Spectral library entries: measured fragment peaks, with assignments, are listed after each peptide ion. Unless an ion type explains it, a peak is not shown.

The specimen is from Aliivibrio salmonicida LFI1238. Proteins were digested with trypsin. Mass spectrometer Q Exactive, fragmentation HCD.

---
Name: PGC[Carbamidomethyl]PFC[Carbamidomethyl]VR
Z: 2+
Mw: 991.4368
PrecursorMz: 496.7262
mz_array: [70.066, 72.081, 120.081, 127.087, 133.043, 155.081, 175.119, 217.134, 245.128, 274.187, 287.117, 315.112, 339.673, 405.159, 419.689, 434.218, 581.286, 678.339, 838.369, 895.391]
intensity_array: [100, 13, 10, 12, 41, 28, 12, 2, 2, 3, 24, 27, 7, 3, 3, 4, 5, 31, 2, 5]
label: ["imm(P)", "imm(V)", "imm(F)", "a2", "imm(C(cam))", "b2", "y1", "int. PF-CO", "int. PF", "y2", "a3", "b3", "y5++", "int. C[Carbamidomethyl]PF", "y6++", "y3", "y4", "y5", "y6", "y7"]
Confidence: very strong

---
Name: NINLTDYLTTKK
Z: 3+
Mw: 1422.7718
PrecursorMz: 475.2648
mz_array: [129.102, 130.086, 136.076, 147.113, 187.144, 200.139, 211.107, 215.139, 228.134, 230.150, 275.207, 342.175, 376.255, 477.303, 485.266, 590.386, 753.449, 868.476, 969.525]
intensity_array: [41, 7, 31, 11, 5, 100, 7, 5, 24, 7, 5, 3, 6, 16, 4, 6, 7, 6, 12]
label: ["y1-H2O", "y1-NH3", "imm(Y)", "y1", "int. LT-CO", "a2", "b2-NH3", "int. LT", "b2", "y4-H2O++", "y2", "b3", "y3", "y4", "y8++", "y5", "y6", "y7", "y8"]
Confidence: very strong

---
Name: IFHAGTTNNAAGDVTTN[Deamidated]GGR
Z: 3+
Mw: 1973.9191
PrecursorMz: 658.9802
mz_array: [158.093, 175.119, 186.088, 217.082, 229.093, 233.165, 244.093, 285.135, 289.162, 387.163, 398.219, 404.189, 469.257, 469.729, 470.222, 478.733, 505.237, 514.251, 526.279, 606.284, 705.352, 710.357, 820.378, 824.404, 842.417, 859.392, 877.400, 948.437, 956.458, 1019.476, 1027.492]
intensity_array: [13, 14, 6, 7, 9, 7, 15, 7, 100, 7, 18, 33, 8, 7, 13, 29, 45, 21, 6, 89, 45, 7, 23, 8, 22, 7, 85, 53, 17, 7, 12]
label: ["y1-NH3", "y1", "int. NA", "int. TN[Deamidated]", "int. NN", "a2", "int. AGD", "int. FH", "y3", "y4-NH3", "b3", "y4", "b4", "b9-H2O++", "b9-NH3++", "b9++", "y5", "b10++", "b5", "y6", "y7", "b7-H2O", "y8", "b8-H2O", "b8", "y9-H2O", "y9", "y10", "b9", "y11", "b10"]
Confidence: very strong